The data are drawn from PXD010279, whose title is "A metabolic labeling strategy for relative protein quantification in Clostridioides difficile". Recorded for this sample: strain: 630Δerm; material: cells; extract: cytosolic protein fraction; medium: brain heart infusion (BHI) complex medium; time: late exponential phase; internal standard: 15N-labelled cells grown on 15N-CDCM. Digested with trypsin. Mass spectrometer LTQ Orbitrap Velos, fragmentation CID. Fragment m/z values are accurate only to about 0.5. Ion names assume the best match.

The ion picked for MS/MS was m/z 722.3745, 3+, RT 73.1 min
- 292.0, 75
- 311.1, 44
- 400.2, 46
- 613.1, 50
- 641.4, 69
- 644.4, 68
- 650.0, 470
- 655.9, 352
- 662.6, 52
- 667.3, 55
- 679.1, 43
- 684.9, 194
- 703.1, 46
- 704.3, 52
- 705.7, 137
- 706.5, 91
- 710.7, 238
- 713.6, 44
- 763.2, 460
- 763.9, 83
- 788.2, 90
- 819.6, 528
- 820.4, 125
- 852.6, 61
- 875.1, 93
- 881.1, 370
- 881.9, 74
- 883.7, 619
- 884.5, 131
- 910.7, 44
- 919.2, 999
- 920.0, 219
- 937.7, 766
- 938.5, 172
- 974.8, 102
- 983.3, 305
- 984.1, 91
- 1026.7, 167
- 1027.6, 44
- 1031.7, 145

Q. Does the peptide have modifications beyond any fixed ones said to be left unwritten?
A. Modifications to report: none.

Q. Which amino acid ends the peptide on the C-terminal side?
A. Lysine, symbol K.

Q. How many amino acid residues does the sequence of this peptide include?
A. Length: 20 residues.

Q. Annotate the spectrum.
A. 667.3 y5, 662.6 y12++, 705.7 y13++ +S, 763.2 y14++ +N, 819.6 y15++ +L, 883.7 y16++ +Q, 919.2 y17++ +A, 983.3 y18++ +Q, 655.9 y18+++, 1026.7 y19++ +S, 684.9 y19+++, 400.2 b4, 641.4 b6 +QL, 311.1 b3-H2O

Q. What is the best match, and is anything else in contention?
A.
* LSQAQLNSVAQATADFMNKK | 99%

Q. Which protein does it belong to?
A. Transglutaminase-like domain-containing protein (CD630_11560, Q18B20), residues 54 to 73; it is shared, with other genes numbering 1.

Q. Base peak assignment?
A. Ion y17++ is the peak at m/z 919.2: the last 17 residues (AQLNSVAQATADFMNKK), charge 2+.

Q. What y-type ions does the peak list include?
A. y5, y12, y13, y14, y15, y16, y17, y18 and y19.

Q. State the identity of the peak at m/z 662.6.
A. What appears at m/z 662.6 is y12++, namely the last 12 residues (VAQATADFMNKK), charge 2+.